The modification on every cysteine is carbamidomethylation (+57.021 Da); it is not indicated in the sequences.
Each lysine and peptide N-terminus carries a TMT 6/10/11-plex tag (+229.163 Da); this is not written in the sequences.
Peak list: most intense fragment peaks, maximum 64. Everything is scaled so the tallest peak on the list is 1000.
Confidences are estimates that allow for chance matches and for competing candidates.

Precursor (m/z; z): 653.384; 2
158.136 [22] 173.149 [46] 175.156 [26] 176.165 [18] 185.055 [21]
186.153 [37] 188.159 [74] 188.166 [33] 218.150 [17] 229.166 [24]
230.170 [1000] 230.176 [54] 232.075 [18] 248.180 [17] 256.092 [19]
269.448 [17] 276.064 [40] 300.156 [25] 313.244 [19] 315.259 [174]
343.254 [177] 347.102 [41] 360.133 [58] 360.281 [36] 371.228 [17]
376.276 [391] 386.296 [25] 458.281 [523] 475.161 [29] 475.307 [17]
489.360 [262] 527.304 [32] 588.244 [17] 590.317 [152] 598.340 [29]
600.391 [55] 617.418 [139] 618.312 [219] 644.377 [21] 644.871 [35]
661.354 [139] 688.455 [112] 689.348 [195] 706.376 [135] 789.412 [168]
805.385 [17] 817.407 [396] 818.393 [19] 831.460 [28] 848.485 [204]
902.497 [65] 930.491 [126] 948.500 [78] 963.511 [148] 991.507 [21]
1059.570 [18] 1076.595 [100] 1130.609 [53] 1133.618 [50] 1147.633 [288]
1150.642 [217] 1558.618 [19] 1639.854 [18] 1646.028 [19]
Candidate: LDCAQLK
Assignment confidence: near certain
Modifications: only the fixed ones
Molecular formula: C51[13C]8H102N12[15N]2O16S
Share of listed intensity explained: 74%
Bonds covered: 6 of 6
Protein: 2',3'-cyclic-nucleotide 3'-phosphodiesterase (Cnp, P13233)
Taxon: Rattus norvegicus
Neutral mass: 1304.753 Da
Fragment assignments: tag ion at 230.170 | b2 at 458.281 | b5 at 817.407 | y1 at 376.276 | y2 at 489.360 | b3 at 618.312 | y5 at 848.485 | b4 at 689.348 | b1 at 343.254 | a1 at 315.259 | a5 at 789.412 | a3 at 590.317 | y6 at 963.511 | a4 at 661.354 | y3 at 617.418 | b6 at 930.491 | y4 at 688.455 | a6 at 902.497 | int(CAQ) at 360.133 | y3-NH3 at 600.391 | int(DCA) at 347.102 | int(DC) at 276.064 | precursor-NH3++ at 644.871 | int(DCAQ) at 475.161 | y5-NH3 at 831.460 | precursor-H2O++ at 644.377 | int(CA) at 232.075

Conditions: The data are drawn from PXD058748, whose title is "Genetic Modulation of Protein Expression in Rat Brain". Origin (species): Rattus norvegicus. The sample: material: whole brain. The enzyme used for digestion was trypsin. Mass spectrometer: Orbitrap Fusion. Fragmentation method: HCD.